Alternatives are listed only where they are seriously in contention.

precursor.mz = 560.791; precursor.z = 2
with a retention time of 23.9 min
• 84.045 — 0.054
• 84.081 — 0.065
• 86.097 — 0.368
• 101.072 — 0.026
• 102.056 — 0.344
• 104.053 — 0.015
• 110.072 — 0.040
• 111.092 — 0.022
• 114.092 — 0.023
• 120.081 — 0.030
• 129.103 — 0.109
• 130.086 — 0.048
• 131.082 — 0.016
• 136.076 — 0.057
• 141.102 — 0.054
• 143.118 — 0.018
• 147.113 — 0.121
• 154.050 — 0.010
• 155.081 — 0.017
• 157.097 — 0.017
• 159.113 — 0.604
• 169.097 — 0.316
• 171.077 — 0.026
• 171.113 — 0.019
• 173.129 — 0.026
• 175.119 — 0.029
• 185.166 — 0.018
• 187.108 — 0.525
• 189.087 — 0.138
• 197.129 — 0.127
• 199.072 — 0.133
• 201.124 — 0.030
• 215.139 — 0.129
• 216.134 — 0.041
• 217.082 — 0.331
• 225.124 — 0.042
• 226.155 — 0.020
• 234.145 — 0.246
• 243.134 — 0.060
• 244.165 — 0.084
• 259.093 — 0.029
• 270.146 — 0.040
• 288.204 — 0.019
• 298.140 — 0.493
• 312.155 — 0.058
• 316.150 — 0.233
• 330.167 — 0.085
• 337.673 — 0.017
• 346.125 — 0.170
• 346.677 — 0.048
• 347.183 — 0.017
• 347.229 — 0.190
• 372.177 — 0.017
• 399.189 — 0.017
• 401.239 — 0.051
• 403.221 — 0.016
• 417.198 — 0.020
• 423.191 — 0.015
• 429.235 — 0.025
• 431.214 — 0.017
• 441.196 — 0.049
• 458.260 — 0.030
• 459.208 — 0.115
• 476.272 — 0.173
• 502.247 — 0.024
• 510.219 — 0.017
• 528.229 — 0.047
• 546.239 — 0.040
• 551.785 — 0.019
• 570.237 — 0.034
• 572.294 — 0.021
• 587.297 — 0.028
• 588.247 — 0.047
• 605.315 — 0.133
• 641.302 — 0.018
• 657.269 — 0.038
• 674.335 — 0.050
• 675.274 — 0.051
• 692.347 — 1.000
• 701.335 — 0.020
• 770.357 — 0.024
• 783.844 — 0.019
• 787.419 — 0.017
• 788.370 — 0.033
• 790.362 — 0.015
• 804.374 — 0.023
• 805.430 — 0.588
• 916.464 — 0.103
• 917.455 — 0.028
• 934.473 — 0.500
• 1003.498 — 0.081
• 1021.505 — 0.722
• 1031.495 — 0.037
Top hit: VSEISEELSK - 99%
Modified residues: none | Calculated mass: 1119.5659 Da | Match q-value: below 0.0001 | Protein match: Adenylate kinase (adk, Q7N0P5) | Position in protein: 202-211 | Observed mass: 1119.567 Da | Order not fixed by the main ion series: none
Interpreted peaks:
- 84.05: imm E-H2O
- 84.08: imm K-NH3
- 86.10: imm L/I
- 102.06: imm E
- 129.10: y1-H2O
- 130.09: y1-NH3
- 147.11: y1
- 159.11: a2
- 169.10: b2-H2O
- 173.13: internal IS-CO
- 187.11: b2
- 189.09: internal SE-CO
- 199.07: internal SE-H2O
- 201.12: internal IS
- 215.14: internal EI-CO
- 216.13: y2-H2O
- 217.08: internal SE
- 225.12: internal EI-H2O
- 234.15: y2
- 243.13: internal EI
- 259.09: internal EE
- 298.14: b3-H2O
- 312.16: internal SEI-H2O
- 316.15: b3
- 330.17: internal SEI
- 337.67: y6-H2O++
- 346.13: internal SEE
- 346.68: y6++
- 347.18: y6++ isotope
- 347.23: y3
- 372.18: internal EEL
- 401.24: a4
- 403.22: y7++
- 417.20: internal SEIS
- 429.24: b4
- 458.26: y4-H2O
- 459.21: internal EISE
- 476.27: y4
- 502.25: y9-H2O++
- 551.79: p-H2O++
- 605.32: y5
- 674.34: y6-H2O
- 692.35: y6
- 787.42: y7-H2O
- 805.43: y7
- 916.46: y8-H2O
- 917.46: y8-NH3
- 934.47: y8
- 1003.50: y9-H2O
- 1021.51: y9

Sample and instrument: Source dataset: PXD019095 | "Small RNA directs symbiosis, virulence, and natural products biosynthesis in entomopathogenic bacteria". The analysed material came from Photorhabdus laumondii. Cleaved with trypsin. Data acquired on Q Exactive.